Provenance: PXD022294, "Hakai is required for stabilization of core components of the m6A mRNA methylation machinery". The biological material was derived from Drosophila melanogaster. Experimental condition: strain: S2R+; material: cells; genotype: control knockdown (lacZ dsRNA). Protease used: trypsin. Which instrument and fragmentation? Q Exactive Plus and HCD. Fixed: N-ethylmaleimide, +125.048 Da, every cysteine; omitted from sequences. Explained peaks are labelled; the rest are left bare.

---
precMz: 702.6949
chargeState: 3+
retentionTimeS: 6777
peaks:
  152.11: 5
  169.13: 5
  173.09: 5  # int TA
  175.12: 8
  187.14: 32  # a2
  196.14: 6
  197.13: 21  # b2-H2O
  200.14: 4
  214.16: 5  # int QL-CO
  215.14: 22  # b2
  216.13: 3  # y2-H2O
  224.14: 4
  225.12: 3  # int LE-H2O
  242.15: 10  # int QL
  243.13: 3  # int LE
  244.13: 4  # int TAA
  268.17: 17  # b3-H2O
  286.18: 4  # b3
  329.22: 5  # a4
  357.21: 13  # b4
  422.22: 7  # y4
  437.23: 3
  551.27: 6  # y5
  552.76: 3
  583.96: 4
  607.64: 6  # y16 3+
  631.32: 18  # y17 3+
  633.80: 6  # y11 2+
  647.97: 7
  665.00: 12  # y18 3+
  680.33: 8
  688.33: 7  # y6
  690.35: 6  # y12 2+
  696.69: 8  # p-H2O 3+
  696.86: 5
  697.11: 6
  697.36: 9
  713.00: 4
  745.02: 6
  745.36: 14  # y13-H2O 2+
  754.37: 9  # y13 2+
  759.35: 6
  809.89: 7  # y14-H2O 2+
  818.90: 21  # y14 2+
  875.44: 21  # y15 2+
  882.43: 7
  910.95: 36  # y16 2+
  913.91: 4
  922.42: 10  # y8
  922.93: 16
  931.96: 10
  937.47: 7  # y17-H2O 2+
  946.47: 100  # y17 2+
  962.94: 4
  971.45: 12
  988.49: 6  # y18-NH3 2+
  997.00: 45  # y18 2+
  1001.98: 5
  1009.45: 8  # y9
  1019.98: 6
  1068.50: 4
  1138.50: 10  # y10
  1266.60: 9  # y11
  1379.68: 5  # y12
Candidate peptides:
1. LTAALEQLKESSFHESTSK: 0.99
Formula: C91H148N24O33
Calculated mass: 2105.0641 Da
Intensity explained: 77%
Cleavages seen: 14 of 18
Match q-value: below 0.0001
Protein: Girdin, isoform A (Girdin, Q9VZT7)
Organism: Drosophila melanogaster